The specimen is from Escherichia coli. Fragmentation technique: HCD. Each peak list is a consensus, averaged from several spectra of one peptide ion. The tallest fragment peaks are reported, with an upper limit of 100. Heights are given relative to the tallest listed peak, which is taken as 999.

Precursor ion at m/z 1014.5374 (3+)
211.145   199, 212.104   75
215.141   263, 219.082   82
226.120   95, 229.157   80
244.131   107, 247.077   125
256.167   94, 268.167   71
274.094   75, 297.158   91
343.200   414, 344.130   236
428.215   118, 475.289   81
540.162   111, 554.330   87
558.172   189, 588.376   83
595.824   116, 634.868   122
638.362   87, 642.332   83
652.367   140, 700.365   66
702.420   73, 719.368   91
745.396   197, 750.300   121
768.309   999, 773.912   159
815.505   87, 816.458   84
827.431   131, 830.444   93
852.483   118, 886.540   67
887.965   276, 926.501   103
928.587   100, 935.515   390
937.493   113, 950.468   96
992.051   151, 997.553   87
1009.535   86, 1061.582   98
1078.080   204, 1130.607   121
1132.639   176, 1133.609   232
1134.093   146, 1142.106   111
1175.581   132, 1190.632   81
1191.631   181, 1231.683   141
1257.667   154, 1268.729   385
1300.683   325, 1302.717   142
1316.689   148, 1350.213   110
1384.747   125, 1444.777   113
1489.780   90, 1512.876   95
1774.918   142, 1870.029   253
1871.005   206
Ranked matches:
1. TIQVSMVQGDIPQSLKWDEGQLLNTLK | 0.99
Molecular formula: C134H221N35O43S
Monoisotopic mass: 3040.5903 Da
Share of listed intensity explained: 36%
Backbone bonds with an ion: 14 of 26
Protein: Apolipoprotein N-acyltransferase (lnt, P23930)
Location: 221-247
Protein's organism: Escherichia coli
Residues whose order the peaks leave open: T1-I2, S5-M6, G9-D10, P12-L15, D18-E19, G20-L22, N24-K27
Explained peaks:
  215.141 b2
  343.200 b3
  428.215 EGQL internal
  475.289 y4
  554.330 PQSLK internal
  588.376 y5
  642.332 b6-H2O
  886.540 y8
  935.515 y16++
  992.051 y17++
  1078.080 y19++
  1130.607 y10
  1133.609 y20-NH3++
  1134.093 y20-NH3++ iso1
  1142.106 y20++
  1191.631 y21++
  1300.683 y23++
  1316.689 y11
  1350.213 y24++
  1444.777 y12
  1870.029 y16
  1871.005 y16 iso1